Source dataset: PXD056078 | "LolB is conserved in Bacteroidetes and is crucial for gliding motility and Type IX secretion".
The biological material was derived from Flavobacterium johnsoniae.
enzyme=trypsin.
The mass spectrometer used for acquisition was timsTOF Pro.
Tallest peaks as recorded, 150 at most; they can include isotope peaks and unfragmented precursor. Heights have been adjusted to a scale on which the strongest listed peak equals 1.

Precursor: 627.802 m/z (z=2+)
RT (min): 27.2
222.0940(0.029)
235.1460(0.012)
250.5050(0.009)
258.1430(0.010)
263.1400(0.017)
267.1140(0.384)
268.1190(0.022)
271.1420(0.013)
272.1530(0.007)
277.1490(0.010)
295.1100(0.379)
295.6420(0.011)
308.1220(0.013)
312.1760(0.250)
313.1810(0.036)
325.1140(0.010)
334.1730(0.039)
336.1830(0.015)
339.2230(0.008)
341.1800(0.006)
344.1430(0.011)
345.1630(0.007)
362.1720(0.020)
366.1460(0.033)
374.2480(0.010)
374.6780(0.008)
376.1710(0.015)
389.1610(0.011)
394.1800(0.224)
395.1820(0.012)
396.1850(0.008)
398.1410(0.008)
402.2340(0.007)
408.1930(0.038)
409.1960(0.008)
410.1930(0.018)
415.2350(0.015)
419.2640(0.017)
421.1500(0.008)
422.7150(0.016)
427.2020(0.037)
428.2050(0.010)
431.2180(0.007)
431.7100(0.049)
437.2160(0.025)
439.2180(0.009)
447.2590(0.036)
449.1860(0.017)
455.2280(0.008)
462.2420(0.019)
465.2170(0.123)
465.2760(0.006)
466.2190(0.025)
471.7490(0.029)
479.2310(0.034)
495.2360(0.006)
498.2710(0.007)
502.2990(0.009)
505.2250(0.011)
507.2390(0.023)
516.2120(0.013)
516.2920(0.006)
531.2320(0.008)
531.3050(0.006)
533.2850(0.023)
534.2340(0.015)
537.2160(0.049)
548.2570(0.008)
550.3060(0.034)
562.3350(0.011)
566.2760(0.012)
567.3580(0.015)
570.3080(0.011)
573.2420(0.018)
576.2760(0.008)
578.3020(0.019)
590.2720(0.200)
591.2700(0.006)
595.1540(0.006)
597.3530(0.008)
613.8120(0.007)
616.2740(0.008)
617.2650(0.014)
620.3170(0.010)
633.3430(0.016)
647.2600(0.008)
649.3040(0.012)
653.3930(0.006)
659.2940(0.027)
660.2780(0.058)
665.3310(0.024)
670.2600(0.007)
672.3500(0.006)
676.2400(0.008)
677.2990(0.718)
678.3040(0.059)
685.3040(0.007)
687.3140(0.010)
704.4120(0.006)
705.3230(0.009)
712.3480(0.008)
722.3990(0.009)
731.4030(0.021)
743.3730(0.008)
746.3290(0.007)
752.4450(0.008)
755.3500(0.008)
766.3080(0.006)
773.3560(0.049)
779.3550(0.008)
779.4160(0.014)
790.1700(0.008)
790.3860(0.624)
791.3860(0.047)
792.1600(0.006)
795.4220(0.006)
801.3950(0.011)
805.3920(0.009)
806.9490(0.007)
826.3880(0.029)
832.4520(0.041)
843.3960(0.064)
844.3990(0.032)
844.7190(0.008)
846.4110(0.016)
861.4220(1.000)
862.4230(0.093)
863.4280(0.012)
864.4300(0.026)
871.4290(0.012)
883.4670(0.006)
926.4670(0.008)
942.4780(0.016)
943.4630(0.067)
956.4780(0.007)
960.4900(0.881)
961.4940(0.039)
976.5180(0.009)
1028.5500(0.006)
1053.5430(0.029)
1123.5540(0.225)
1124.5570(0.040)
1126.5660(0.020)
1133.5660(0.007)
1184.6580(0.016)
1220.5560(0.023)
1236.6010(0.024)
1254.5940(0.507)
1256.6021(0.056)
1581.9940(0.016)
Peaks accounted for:
235.15,YV-CO internal
263.14,YV internal
267.11,a(2)
268.12,a(2) iso1
295.11,b(2)
312.18,y(2)
313.18,y(2) iso1
376.17,b(3)-H2O
394.18,b(3)
395.18,b(3) iso1
409.20,y(3)-H2O
427.20,y(3)
428.21,y(3) iso1
431.22,y(7)^2
447.26,YVAL internal
465.22,b(4)
466.22,b(4) iso1
471.75,y(8)-H2O^2
550.31,a(5)
573.24,y(4)-NH3
578.30,b(5)
590.27,y(4)
591.27,y(4) iso1
659.29,y(5)-H2O
660.28,y(5)-NH3
665.33,b(6)
677.30,y(5)
678.30,y(5) iso1
773.36,y(6)-NH3
790.39,y(6)
791.39,y(6) iso1
861.42,y(7)
862.42,y(7) iso1
863.43,y(7) iso2
942.48,y(8)-H2O
943.46,y(8)-NH3
960.49,y(8)
961.49,y(8) iso1
1123.55,y(9)
1124.56,y(9) iso1
1254.59,p
Proposed peptide: MYVALSYDHR (high)
Molecular formula: C56H83N15O16S; Explained intensity: 80%; Bonds covered: 8 of 9; Observed mass: 1253.589 Da